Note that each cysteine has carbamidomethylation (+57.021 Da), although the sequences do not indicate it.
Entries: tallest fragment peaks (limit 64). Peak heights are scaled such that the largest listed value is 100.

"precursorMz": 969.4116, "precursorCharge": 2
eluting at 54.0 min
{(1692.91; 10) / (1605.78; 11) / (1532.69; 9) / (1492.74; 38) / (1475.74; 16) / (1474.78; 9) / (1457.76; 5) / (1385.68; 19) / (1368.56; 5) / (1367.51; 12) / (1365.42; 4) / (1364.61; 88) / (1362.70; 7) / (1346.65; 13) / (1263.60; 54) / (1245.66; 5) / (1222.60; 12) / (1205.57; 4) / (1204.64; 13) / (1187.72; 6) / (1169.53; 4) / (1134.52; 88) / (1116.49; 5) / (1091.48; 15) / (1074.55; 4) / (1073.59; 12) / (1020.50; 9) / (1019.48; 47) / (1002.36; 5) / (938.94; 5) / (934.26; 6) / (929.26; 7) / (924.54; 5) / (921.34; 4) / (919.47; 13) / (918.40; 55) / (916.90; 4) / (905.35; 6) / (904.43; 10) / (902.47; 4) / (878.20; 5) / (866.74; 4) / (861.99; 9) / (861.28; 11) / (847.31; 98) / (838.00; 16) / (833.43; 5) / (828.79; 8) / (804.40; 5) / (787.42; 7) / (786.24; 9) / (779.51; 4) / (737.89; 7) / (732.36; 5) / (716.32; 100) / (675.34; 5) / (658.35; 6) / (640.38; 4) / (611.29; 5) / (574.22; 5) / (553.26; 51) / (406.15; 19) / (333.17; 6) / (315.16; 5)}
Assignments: y(3) (406.15), y(4) (553.26), y(5) (716.32), y(6) (847.31), y(7) (918.40), y(8) (1019.48), y(9) (1134.52), y(10) (1263.60), y(11) (1364.61), y(12) (1492.74), y(13) (1605.78), y(14) (1692.91), b(3) (333.17), b(5) (574.22), b(6) (675.34), b(7) (804.40), b(8) (919.47), b(9) (1020.50), b(10) (1091.48), b(11) (1222.60), b(12) (1385.68), b(13) (1532.69), y(9)-H2O (1116.49), y(10)-H2O (1245.66), y(11)-H2O (1346.65), y(12)-NH3 (1475.74), y(12)-H2O²⁺ (737.89), y(14)-H2O²⁺ (838.00), b(3)-H2O (315.16), b(6)-NH3 (658.35), b(8)-NH3 (902.47), b(10)-H2O (1073.59), b(11)-H2O (1204.64), b(12)-H2O (1367.51), y(11) M+1 (1365.42)
Call: MNSLQTEDTAMYFCAR [very strong]
Modifications: only the fixed ones
Monoisotopic mass: 1936.8118 Da
Cleavages seen: 12 of 15
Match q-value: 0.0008
Stretches of unproven order: M1-N2, C14-R16

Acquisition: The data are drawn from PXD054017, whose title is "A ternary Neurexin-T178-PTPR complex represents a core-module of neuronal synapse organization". The study's record names Mus musculus and Rattus norvegicus. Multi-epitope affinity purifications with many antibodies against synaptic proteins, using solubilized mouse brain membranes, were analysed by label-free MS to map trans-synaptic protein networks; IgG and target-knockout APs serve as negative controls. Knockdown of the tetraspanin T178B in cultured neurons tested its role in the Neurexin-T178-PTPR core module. Experimental condition: material: brain membrane fraction; treatment: affinity purification with anti-NLGN3; method: Orbitrap Elite, CID top10. Digestion protease: trypsin. Acquired with CID fragmentation. Fragment masses are of low resolution, good to about 0.5 m/z.